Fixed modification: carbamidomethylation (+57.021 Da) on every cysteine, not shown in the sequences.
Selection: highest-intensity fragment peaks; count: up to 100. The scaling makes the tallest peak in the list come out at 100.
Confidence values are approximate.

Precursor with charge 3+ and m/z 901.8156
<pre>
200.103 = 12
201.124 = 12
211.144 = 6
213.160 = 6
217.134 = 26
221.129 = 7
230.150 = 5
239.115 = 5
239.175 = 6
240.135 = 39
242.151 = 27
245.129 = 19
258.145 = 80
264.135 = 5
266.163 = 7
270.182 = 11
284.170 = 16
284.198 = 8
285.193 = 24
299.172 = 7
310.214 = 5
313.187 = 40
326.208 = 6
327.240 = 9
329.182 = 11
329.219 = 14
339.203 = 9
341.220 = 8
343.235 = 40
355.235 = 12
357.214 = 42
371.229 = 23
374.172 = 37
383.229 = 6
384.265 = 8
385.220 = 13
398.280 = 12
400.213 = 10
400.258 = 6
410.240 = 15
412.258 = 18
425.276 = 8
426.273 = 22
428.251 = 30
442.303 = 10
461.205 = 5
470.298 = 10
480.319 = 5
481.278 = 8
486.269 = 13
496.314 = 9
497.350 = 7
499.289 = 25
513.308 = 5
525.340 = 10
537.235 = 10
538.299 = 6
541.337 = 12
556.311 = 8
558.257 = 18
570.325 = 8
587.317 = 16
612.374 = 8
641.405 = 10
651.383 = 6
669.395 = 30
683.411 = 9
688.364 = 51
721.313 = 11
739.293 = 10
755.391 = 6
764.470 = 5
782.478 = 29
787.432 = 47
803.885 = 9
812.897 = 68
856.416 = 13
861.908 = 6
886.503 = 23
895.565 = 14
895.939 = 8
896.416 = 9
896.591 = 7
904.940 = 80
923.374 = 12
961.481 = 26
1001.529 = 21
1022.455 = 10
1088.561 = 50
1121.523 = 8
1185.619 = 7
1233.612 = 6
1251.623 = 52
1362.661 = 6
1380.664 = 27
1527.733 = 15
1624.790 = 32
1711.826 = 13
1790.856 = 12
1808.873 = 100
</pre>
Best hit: ISGLVAAGLIPSPFEYSDVVTTTTHK
P(correct): 99%
Could also be: -
PTMs: none | Elemental formula: C123H195N29O39 | Matched intensity: 76% | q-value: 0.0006 | Neutral mass: 2702.425 Da
Peaks accounted for:
200.10,internal-AAG
201.12,b2
211.14,internal-IP
213.16,internal-LV
217.13,internal-PF-CO
230.15,a3
239.12,internal-TH
240.14,b3-H2O
242.15,internal-VAA
245.13,internal-PF
258.15,b3
266.16,y2-H2O
270.18,internal-GLV
284.17,y2
284.20,internal-LVA
299.17,internal-VAAG
313.19,internal-AAGL
341.22,internal-GLVA
343.24,a4
355.24,internal-LVAA
357.21,internal-SGLV
371.23,b4
374.17,internal-PFE
385.22,y3
442.30,a5
461.21,internal-SPFE
470.30,b5
486.27,y4
537.24,internal-PFEY
541.34,b6
558.26,internal-PSPFE
587.32,y5
612.37,b7
651.38,b8-H2O
669.40,b8
688.36,y6
739.29,internal-PFEYSD
764.47,b9-H2O
782.48,b9
787.43,y7
803.89,y14-H2O++
812.90,y14++
856.42,y15++
886.50,y8
895.57,b10
895.94,y16-H2O++
904.94,y16++
961.48,y17++
1001.53,y9
1088.56,y10
1233.61,y11-H2O
1251.62,y11
1362.66,y12-H2O
1380.66,y12
1527.73,y13
1624.79,y14
1711.83,y15
1790.86,y16-H2O
1808.87,y16

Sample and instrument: The peptides result from digestion with trypsin. Acquired with HCD fragmentation.